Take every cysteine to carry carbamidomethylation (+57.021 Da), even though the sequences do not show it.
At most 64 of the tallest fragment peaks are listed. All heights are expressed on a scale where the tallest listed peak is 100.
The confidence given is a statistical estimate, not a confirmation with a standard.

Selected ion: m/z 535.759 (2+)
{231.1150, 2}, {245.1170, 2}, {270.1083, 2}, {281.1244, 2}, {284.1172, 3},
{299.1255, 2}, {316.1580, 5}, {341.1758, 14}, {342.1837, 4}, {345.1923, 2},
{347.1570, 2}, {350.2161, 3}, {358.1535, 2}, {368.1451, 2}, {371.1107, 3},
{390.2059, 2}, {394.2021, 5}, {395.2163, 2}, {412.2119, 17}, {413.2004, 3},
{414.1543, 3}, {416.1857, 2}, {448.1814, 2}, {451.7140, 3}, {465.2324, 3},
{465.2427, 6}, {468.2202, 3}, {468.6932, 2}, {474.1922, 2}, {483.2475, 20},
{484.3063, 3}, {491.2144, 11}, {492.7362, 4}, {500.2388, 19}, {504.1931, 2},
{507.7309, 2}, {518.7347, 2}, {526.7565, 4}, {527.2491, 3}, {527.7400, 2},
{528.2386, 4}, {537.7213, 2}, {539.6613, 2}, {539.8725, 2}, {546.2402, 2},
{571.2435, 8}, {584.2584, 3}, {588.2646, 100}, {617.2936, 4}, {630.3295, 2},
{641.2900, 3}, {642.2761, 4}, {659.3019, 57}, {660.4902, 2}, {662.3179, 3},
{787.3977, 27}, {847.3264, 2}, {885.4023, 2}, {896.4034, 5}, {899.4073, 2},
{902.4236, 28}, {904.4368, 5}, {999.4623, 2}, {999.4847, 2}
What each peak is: y3 +GDR (347.1570), y5 +GS (491.2144), y6 +P (588.2646), y7 +A (659.3019), y8 +K (787.3977), y8^2+ (394.2021), y9 +D (902.4236), y9^2+ (451.7140), y10 +P (999.4847), y10^2+ (500.2388), b3 +APD (284.1172), b4 +K (412.2119), b5 +A (483.2475), b10 (896.4034), y4-H2O (416.1857), y5-NH3 (474.1922), y6-NH3 (571.2435), y7-H2O (641.2900), y7-NH3 (642.2761), y9-NH3 (885.4023), b5-H2O (465.2427), p-H2O^2+ (526.7565), p-NH3^2+ (527.2491), int(PDK) (341.1758), int(PGSGD) (414.1543)
Top hit: APDKAPGSGDR
Probability: 99%
Modifications: none
Chemical formula: C43H71N15O17
Theoretical neutral mass: 1069.5152 Da
Share of listed intensity explained: 77%
Backbone bonds with an ion: 8 of 10
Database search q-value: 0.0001
Neutral mass: 1069.503 Da
Cleavage: one end was not made by the enzyme
Order taken from the database: G7-S8, G9-D10

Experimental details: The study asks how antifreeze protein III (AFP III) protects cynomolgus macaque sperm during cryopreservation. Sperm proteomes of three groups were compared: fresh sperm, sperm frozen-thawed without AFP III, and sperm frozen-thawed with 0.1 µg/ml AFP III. Sample conditions: organism: Macaca fascicularis; material: sperm. Cleaved with trypsin. Measurements were performed with timsTOF Pro as the instrument.